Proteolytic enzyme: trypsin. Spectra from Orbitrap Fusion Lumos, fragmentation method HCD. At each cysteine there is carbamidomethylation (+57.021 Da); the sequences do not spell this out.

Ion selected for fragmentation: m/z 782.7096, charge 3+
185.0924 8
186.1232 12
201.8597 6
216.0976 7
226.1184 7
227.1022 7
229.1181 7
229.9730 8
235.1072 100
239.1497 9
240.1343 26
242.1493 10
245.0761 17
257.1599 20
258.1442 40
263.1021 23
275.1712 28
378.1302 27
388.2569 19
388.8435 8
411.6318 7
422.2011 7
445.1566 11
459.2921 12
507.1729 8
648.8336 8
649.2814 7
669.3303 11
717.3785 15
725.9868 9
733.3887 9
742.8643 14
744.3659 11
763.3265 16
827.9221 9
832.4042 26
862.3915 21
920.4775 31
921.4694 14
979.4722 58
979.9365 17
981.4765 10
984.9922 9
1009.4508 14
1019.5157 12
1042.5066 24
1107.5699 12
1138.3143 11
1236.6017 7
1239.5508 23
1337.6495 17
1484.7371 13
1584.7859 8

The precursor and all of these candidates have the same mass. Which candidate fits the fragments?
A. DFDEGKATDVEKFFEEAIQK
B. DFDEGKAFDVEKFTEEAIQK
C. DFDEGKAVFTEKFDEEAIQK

C = DFDEGKAVFTEKFDEEAIQK.

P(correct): 0.99
Identified fragments:
* 186.12 = GK internal
* 235.11 = a2
* 242.15 = IQ internal
* 245.08 = DE internal
* 257.16 = y2-H2O
* 258.14 = y2-NH3
* 263.10 = b2
* 275.17 = y2
* 378.13 = b3
* 388.26 = y3
* 445.16 = DEEA internal
* 459.29 = y4
* 507.17 = b4
* 669.33 = y11 2+
* 717.38 = y6
* 742.86 = y12 2+
* 744.37 = y19 3+
* 763.33 = b7
* 827.92 = y14 2+
* 832.40 = y7
* 862.39 = b8
* 920.48 = y16 2+
* 979.47 = y8
* 979.94 = b17 2+
* 984.99 = y17 2+
* 1009.45 = b9
* 1042.51 = y18 2+
* 1107.57 = y9
* 1236.60 = y10
* 1239.55 = b11
* 1337.65 = y11
* 1484.74 = y12